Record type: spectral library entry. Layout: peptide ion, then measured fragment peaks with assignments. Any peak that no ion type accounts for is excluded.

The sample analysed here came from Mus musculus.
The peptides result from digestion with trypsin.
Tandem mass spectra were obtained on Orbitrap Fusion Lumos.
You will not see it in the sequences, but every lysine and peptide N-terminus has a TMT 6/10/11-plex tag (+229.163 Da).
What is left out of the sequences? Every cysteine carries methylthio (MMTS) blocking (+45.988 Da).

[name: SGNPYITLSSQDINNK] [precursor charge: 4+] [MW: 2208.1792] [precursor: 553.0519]
- 101.071; 3 = Imm-Q
- 187.144; 11 = int. IT-CO
- 197.128; 3 = int. IT-H2O
- 201.123; 5 = int. LS
- 215.139; 8 = int. IT
- 216.098; 3 = int. SQ
- 230.170; 12 = whole tag
- 244.093; 5 = int. QD
- 284.160; 2 = int. TLS-H2O
- 302.171; 2 = int. TLS
- 303.130; 2 = int. SSQ
- 331.125; 5 = int. SQD
- 374.223; 4 = b2
- 376.275; 18 = y1
- 418.156; 8 = int. SSQD
- 431.237; 3 = y13⁴⁺
- 460.271; 5 = a3
- 473.292; 3 = y2-NH3
- 488.266; 100 = b3
- 490.318; 20 = y2
- 585.319; 3 = b4
- 587.334; 11 = y3-NH3
- 604.361; 46 = y3
- 700.419; 3 = y4-NH3
- 717.445; 8 = y4
- 720.387; 8 = a5
- 748.382; 33 = b5
- 815.445; 4 = y5-NH3
- 832.471; 12 = y5
- 861.465; 10 = b6
- 943.504; 2 = y6-NH3
- 944.502; 7 = b7-H2O
- 960.529; 2 = y6
- 962.512; 6 = b7
- 1047.561; 3 = y7
- 1075.596; 2 = b8
- 1117.566; 2 = y8-NH3
- 1134.592; 5 = y8
Confidence in the match: 0.99